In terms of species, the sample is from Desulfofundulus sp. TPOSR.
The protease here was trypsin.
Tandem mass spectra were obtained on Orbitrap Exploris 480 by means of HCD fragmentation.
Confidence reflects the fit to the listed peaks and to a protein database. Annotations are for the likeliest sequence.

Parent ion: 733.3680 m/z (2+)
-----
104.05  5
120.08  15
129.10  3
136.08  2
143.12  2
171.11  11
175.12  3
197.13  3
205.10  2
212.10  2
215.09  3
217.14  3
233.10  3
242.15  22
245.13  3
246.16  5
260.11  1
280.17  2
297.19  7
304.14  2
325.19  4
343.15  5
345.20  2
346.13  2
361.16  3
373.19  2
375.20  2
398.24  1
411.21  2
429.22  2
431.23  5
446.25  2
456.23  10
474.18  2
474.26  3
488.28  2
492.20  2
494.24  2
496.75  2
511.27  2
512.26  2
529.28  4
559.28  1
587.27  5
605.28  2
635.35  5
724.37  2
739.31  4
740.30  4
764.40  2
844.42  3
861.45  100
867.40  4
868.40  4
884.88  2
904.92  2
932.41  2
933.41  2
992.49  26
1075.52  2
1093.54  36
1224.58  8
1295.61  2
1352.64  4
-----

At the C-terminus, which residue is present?
Arginine, written R.

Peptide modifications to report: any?
No modification to report.

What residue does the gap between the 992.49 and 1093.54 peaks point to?
The two peaks differ by 101.05; this matches threonine (T), residue mass 101.05.

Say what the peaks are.
ion	m/z
immonium M	104.05
immonium F	120.08
a2	143.12
b2	171.11
y1	175.12
int(MT-CO)	205.10
int(MT-H2O)	215.09
int(MT)	233.10
b3	242.15
y2	246.16
int(GAM)	260.11
int(AMT)	304.14
a4	345.20
int(GAMT)	361.16
b4	373.19
y3	375.20
y7++	431.23
b5-H2O	456.23
y4	488.28
y8++	496.75
b6-H2O	587.27
b6	605.28
y5	635.35
y6	764.40
y7-NH3	844.42
y7	861.45
y8	992.49
y9-H2O	1075.52
y9	1093.54
y10	1224.58
y11	1295.61
y12	1352.64

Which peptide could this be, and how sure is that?
LGAMTMPEFLEAR
Conf.: 99%
Next best: none in contention

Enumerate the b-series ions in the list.
b2, b3, b4 and b6.

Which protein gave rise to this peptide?
Sodium/solute symporter (GFC01_10475, A0A6N7IUA3, Desulfofundulus thermobenzoicus), residues 101 to 113 (shared; other genes: 1).

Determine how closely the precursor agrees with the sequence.
The calculated m/z comes out at 733.3625, for an error of +7.5 ppm.

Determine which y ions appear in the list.
y1, y2, y3, y4, y5, y6, y7, y8, y9, y10, y11 and y12.